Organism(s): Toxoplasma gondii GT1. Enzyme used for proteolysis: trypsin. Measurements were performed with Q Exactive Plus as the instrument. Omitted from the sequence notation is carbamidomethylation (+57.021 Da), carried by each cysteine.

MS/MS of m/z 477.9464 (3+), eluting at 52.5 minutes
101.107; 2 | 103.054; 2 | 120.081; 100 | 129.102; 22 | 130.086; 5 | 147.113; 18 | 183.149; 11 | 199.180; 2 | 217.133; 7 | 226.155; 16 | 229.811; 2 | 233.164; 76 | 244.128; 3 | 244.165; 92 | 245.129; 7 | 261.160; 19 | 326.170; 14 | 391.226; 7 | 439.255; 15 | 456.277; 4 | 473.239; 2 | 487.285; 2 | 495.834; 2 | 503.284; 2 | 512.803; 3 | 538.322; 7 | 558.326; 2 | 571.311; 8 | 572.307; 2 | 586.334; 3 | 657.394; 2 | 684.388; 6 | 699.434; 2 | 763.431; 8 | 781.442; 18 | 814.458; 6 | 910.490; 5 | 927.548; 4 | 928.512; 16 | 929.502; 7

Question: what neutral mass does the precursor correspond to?
In daltons, 1430.817, from (m/z − 1.00728) × 3.

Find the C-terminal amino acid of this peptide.
K = lysine.

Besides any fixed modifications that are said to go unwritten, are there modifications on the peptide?
No reportable modification.

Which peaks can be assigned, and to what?
imm K 101.107
imm F 120.081
y1-H2O 129.102
y1-NH3 130.086
y1 147.113
internal-FP-CO 217.133
y2-H2O 226.155
a2 233.164
internal-KD 244.128
y2 244.165
internal-FP 245.129
b2 261.160
internal-PID 326.170
y10 3+ 391.226
internal-PIDL 439.255
internal-DLVK 456.277
internal-FPID 473.239
y4 487.285
y9 2+ 512.803
internal-PIDLV 538.322
y10 2+ 586.334
y6 699.434
y7 814.458
y8 927.548

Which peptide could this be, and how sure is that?
FIFPIDLVKDPK [0.99]